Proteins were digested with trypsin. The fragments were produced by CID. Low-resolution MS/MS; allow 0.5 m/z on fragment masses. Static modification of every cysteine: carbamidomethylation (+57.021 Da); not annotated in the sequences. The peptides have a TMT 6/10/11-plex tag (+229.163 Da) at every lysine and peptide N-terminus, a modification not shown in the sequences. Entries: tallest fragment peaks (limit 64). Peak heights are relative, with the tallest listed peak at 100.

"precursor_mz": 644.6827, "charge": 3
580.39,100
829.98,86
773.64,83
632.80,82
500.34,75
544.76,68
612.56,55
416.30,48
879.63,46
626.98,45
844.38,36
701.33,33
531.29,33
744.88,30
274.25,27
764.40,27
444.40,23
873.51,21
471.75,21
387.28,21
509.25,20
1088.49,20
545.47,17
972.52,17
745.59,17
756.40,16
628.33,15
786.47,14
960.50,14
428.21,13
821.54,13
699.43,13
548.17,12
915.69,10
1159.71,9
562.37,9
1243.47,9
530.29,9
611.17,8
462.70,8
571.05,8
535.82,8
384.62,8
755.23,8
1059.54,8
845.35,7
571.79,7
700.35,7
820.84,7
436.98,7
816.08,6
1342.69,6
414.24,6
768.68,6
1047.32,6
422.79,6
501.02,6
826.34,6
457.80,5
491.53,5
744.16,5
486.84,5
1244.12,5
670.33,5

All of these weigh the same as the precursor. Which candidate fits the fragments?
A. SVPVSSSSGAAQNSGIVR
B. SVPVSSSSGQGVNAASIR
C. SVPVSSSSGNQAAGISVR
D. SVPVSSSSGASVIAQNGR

Option A.

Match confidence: very high, 99%
What each peak is:
580.39: b_11^2
829.98: b_16^2
773.64: b_15^2 or y_7
500.34: b_9-H2O^2
544.76: b_10^2
612.56: b_4
416.30: b_2
879.63: b_17^2
844.38: y_8
701.33: b_13^2
531.29: y_5
744.88: b_14^2
274.25: y_2
764.40: b_15-H2O^2
444.40: y_4
873.51: b_7
387.28: y_3
509.25: b_9^2
1088.49: b_10
972.52: y_10
756.40: y_7-NH3
628.33: y_6-NH3
786.47: b_6
960.50: b_8
699.43: b_5
915.69: y_9
1159.71: b_11
530.29: y_11^2
535.82: b_10-H2O^2
1059.54: y_11
845.35: y_8+i
700.35: b_5+i
422.79: y_8^2
826.34: y_8-H2O
486.84: y_10^2